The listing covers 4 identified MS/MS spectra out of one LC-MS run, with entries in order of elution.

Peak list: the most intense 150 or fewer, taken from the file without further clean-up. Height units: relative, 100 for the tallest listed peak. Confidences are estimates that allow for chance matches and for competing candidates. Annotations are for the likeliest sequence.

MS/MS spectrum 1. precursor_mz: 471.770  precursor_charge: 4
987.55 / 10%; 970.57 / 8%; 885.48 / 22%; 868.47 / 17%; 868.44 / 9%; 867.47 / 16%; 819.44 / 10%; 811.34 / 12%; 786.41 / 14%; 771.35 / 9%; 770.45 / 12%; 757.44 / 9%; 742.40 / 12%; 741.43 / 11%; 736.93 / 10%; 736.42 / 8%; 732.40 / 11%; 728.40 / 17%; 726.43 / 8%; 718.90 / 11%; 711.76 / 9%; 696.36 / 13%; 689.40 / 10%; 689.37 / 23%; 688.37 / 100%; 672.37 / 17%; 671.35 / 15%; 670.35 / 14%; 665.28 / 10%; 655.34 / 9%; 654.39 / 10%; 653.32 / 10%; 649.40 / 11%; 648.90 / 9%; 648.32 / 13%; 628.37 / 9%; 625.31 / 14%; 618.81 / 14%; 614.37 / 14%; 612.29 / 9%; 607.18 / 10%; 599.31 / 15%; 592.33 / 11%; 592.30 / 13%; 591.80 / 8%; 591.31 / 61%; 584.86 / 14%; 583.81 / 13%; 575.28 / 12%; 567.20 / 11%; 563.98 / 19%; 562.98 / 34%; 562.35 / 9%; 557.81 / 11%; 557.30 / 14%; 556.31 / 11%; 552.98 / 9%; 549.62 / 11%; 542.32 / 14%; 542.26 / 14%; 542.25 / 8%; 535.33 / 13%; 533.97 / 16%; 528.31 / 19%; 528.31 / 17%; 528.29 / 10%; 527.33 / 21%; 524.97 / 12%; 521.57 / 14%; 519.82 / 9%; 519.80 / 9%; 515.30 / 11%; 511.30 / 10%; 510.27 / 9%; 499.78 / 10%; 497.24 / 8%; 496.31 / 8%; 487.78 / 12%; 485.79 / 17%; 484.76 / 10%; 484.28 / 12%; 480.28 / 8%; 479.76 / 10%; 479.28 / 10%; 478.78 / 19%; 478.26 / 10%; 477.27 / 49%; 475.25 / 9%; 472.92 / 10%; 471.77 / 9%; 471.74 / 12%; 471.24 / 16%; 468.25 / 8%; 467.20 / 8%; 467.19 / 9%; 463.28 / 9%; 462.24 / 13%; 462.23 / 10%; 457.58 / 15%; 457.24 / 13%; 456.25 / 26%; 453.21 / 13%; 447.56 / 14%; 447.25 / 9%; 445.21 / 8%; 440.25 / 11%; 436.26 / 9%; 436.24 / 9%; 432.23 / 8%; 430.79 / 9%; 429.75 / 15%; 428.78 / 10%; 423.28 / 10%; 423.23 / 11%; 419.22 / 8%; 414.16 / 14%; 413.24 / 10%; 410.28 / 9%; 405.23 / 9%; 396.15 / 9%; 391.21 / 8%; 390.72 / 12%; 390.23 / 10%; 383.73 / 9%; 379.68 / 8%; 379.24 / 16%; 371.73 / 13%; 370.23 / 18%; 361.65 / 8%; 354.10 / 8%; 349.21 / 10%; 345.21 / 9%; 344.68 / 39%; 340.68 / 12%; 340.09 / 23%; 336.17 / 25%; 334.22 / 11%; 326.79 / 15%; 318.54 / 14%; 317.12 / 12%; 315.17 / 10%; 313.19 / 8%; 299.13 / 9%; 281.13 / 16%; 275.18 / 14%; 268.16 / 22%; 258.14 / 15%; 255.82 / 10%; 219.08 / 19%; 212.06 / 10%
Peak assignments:
- 390.23: y3 +DKK
- 477.27: y4 +S
- 591.31: y5 +N
- 688.37: y6 +P
- 344.68: y6²⁺
- 987.55: y9 +SVL
- 672.37: y13²⁺
- 736.42: y14²⁺ +K
- 413.24: b4
- 670.35: y6-H2O
- 336.17: y6-NH3²⁺
- 440.25: b9-H2O²⁺
- 471.77: precursor⁴⁺
- 299.13: int. PNS
- 414.16: int. PNSD
- 457.24: int. DVKN
- 542.26: int. PNSDK
- 689.37: y6 M+1
Top candidate: VVDVKNGKGSVLPNSDKK (prob. 90%)

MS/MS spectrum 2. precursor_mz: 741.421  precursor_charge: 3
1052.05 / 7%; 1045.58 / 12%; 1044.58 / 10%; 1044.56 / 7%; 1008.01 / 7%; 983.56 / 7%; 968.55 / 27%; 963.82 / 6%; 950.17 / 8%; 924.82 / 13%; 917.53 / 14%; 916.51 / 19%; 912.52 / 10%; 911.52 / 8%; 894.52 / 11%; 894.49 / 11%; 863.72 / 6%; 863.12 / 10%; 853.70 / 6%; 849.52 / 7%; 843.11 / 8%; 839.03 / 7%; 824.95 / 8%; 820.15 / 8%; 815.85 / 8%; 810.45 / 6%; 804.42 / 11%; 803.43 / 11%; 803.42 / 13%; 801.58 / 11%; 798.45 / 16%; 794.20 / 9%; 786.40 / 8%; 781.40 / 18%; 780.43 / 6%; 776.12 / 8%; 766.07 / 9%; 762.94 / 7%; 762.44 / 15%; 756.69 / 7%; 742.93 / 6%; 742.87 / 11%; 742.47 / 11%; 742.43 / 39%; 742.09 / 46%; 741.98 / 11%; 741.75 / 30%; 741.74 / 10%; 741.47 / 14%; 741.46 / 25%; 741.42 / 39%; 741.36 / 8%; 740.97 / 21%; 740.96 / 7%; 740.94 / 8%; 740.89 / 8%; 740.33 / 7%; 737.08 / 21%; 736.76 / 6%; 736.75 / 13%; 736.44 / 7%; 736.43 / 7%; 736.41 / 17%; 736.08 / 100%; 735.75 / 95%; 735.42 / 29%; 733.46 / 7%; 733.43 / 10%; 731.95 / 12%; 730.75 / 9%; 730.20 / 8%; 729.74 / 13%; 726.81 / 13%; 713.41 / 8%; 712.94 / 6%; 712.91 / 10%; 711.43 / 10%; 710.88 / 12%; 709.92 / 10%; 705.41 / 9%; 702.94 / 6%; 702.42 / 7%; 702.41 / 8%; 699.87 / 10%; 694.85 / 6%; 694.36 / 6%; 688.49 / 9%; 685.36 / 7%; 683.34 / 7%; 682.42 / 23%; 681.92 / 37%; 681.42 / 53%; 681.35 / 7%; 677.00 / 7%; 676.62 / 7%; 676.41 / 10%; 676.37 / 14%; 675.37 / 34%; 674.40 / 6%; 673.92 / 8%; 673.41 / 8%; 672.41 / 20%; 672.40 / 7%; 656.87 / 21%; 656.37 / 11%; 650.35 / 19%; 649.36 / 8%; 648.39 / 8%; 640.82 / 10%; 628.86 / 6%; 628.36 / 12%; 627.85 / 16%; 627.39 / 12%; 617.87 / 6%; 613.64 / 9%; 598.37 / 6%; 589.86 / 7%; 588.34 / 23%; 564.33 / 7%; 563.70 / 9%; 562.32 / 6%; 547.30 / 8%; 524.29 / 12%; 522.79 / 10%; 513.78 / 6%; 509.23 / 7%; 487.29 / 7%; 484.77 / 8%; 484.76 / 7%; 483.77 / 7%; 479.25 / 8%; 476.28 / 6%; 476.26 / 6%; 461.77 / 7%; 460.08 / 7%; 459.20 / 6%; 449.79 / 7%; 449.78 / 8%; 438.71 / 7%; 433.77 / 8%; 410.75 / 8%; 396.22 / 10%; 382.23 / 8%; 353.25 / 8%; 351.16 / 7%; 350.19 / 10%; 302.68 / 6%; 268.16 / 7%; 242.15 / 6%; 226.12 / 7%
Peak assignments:
- 588.34: y5
- 675.37: y6 +S
- 803.42: y7 +Q
- 916.51: y8 +L
- 1044.58: y9 +Q
- 522.79: y9²⁺
- 627.85: y11²⁺ +PI
- 656.37: y12²⁺ +G
- 712.91: y13²⁺ +L
- 762.44: y14²⁺ +V
- 350.19: b6²⁺
- 798.45: b7 +V
- 911.52: b8 +L
- 968.55: b9 +G
- 484.77: b9²⁺
- 786.40: y7-NH3
- 513.78: y9-H2O²⁺
- 681.35: b6-H2O
- 780.43: b7-H2O
- 781.40: b7-NH3
- 894.49: b8-NH3
- 476.26: b9-NH3²⁺
- 524.29: b10-H2O²⁺
- 735.42: precursor-H2O³⁺
- 735.75: precursor-NH3³⁺
- 741.42: precursor³⁺
- 396.22: int. GPIQ
- 628.36: y11²⁺ M+1
- 628.86: y11²⁺ M+2
- 676.37: y6 M+1
- 713.41: y13²⁺ M+1
- 736.08: precursor-NH3³⁺ M+1
- 736.41: precursor-NH3³⁺ M+2
- 736.75: precursor-NH3³⁺ M+3
- 762.94: y14²⁺ M+1
- 804.42: y7 M+1
- 1045.58: y9 M+1
Top candidate: QEKVDVVLGPIQLQSPSKEK (prob. 90%)

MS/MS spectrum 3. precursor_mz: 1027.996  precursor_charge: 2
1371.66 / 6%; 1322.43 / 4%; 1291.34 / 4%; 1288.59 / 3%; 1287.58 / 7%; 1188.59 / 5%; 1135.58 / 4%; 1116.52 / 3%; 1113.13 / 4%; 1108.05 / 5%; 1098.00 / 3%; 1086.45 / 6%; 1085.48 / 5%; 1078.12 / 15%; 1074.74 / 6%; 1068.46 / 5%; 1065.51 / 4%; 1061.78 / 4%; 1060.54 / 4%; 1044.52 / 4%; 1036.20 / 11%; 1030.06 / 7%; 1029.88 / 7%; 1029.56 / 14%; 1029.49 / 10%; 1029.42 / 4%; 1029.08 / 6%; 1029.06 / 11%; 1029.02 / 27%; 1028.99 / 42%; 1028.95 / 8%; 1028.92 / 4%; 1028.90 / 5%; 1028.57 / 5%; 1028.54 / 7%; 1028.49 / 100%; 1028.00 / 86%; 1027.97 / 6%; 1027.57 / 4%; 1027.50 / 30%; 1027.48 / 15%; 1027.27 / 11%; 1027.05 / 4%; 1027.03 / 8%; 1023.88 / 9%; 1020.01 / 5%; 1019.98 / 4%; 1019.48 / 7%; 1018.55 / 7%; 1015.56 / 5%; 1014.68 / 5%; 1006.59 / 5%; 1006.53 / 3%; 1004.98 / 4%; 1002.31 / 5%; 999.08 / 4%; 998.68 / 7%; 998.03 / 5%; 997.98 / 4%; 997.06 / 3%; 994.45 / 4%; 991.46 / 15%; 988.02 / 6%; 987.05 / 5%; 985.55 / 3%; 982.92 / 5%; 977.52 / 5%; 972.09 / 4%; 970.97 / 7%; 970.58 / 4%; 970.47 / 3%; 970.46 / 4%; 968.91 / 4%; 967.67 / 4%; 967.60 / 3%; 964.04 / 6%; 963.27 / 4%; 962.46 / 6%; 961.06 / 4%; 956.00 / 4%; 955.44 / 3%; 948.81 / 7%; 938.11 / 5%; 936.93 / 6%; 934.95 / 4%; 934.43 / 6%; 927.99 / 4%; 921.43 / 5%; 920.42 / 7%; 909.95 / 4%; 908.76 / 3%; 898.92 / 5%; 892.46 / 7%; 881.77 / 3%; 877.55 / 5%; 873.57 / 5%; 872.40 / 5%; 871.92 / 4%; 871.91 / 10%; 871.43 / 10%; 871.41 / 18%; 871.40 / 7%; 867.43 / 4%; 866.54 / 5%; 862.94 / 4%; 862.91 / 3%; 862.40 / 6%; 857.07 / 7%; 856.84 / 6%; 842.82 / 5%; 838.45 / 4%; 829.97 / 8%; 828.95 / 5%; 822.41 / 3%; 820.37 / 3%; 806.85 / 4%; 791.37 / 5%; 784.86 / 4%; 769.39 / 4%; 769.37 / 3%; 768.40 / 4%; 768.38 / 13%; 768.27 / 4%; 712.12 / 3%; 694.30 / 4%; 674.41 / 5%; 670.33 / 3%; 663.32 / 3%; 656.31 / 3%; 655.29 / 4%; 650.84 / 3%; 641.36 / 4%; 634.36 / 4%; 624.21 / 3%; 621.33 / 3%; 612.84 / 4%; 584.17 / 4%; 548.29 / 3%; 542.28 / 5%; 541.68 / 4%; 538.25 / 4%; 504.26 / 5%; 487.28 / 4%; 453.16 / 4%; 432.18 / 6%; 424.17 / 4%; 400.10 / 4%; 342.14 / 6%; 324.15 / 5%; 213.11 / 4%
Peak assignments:
- 548.29: y4
- 663.32: y5 +D
- 791.37: y6 +Q
- 920.42: y7 +E
- 991.46: y8 +A
- 1287.58: y11 +PQA
- 871.41: y15²⁺
- 655.29: b6
- 768.38: b7 +L
- 1135.58: b11
- 962.46: b17²⁺
- 862.40: y15-H2O²⁺
- 1019.48: precursor-NH3²⁺
- 1028.00: precursor²⁺
- 769.39: b7 M+1
- 862.91: y15-H2O²⁺ M+1
- 871.92: y15²⁺ M+1
- 921.43: y7 M+1
- 1019.98: precursor-NH3²⁺ M+1
- 1028.49: precursor²⁺ M+1
- 1288.59: y11 M+1
Top candidate: ALEPEDLPQAAEQDEMRL (prob. 90%)

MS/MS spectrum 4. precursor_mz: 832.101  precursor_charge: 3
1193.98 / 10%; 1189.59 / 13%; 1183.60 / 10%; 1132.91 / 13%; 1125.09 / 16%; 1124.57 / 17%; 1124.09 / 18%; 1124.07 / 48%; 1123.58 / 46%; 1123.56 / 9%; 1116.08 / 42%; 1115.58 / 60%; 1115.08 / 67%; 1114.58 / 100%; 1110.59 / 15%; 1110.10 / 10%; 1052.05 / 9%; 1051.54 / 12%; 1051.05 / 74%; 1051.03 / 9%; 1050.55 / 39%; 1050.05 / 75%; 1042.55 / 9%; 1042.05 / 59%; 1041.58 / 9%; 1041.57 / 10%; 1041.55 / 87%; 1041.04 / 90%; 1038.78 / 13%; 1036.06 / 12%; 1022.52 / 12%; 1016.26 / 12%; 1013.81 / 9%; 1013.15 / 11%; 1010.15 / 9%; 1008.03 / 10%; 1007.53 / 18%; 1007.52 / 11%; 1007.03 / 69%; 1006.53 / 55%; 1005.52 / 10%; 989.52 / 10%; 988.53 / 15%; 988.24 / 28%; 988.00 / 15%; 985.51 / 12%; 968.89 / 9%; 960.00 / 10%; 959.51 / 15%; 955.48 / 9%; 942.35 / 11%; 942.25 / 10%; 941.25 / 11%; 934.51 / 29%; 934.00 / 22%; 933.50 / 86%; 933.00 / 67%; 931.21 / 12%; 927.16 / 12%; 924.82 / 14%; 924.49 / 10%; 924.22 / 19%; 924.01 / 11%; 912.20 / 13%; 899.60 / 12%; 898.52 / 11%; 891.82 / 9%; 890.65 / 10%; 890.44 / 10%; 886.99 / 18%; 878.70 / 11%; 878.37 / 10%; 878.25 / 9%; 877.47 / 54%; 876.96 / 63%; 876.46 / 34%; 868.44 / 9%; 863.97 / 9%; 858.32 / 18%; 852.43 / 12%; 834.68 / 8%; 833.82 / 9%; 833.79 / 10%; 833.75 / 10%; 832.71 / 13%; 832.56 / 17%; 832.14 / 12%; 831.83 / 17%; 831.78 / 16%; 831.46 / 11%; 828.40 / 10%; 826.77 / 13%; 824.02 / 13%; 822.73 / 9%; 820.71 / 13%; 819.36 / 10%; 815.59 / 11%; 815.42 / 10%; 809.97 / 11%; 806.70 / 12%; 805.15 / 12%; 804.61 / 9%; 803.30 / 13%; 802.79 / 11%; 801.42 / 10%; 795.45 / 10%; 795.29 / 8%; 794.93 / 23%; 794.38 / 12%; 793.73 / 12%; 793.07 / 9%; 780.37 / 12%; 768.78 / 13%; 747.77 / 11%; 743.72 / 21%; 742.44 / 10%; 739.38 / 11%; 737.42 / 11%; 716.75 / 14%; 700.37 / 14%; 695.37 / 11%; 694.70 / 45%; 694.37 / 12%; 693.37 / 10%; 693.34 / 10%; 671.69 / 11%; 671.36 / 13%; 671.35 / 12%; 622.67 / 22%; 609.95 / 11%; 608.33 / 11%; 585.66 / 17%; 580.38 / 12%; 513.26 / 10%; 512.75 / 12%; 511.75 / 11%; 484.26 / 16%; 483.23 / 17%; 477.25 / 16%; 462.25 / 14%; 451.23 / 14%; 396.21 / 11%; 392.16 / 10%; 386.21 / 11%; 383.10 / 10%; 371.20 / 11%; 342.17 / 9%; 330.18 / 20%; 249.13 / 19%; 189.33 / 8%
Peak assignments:
- 249.13: y2 +MV
- 483.23: y4 +SF
- 1022.52: y17²⁺
- 451.23: b4
- 693.34: b6 +EI
- 511.75: b9²⁺ +SNQ
- 794.93: b14²⁺
- 876.46: b15²⁺ +Y
- 933.00: b16²⁺ +L
- 1006.53: b17²⁺ +F
- 1050.05: b18²⁺ +S
- 1123.58: b19²⁺ +F
- 924.01: b16-H2O²⁺
- 924.49: b16-NH3²⁺
- 1041.04: b18-H2O²⁺
- 1114.58: b19-H2O²⁺
- 876.96: b15²⁺ M+1
- 933.50: b16²⁺ M+1
- 934.00: b16²⁺ M+2
- 1007.03: b17²⁺ M+1
- 1007.53: b17²⁺ M+2
- 1008.03: b17²⁺ M+3
- 1041.55: b18-H2O²⁺ M+1
- 1042.05: b18-H2O²⁺ M+2
- 1042.55: b18-H2O²⁺ M+3
- 1050.55: b18²⁺ M+1
- 1051.05: b18²⁺ M+2
- 1115.08: b19-H2O²⁺ M+1
- 1115.58: b19-H2O²⁺ M+2
- 1116.08: b19-H2O²⁺ M+3
- 1124.07: b19²⁺ M+1
- 1124.57: b19²⁺ M+2
Top candidate: IHEAEISNQPLSRLYLFSFMV (prob. 90%)

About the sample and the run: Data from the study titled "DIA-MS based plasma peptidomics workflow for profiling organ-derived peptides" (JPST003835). Derived from Mus musculus. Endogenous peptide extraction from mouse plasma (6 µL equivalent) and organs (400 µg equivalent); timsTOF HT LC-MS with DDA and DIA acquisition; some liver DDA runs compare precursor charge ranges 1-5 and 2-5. Sample conditions: material: pancreas; extract: endogenous peptide extract. Enzyme: none (no digestion step). The measurements were made on timsTOF HT.